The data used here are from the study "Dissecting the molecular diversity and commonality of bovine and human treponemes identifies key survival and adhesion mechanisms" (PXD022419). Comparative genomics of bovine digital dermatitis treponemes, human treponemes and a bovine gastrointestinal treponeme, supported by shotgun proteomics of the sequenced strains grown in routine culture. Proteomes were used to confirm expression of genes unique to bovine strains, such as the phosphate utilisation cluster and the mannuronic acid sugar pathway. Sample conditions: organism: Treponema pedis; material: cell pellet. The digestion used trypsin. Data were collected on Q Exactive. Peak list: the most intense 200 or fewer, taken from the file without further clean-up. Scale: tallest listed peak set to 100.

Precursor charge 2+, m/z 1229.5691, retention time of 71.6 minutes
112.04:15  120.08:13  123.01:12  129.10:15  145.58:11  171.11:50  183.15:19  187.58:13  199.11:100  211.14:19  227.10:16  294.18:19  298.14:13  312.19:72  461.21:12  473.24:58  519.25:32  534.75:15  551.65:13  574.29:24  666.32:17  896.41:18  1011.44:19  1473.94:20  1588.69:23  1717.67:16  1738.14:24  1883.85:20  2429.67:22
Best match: TPLFDPEAGWGYIDTEFSNGNK
Match probability: 90%
Modified residues: none | Formula: C112H156N26O37 | Calculated monoisotopic mass: 2457.1125 Da | Error: +4.5 ppm | Share of listed intensity explained: 70% | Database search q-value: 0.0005 | Protein match: Family 1 extracellular solute-binding protein (TPE_2451, S5ZWW4)
Fragment matches: y5 519.25 | y6 666.32 | y8 896.41 | y9 1011.44 | b2 199.11 | b3 312.19 | b5 574.29 | y1-H2O 129.10 | b3-H2O 294.18 | a2 171.11 | internal PL-CO 183.15 | internal PL 211.14 | internal PE 227.10 | internal PEA 298.14 | internal PLFD 473.24 | imm F 120.08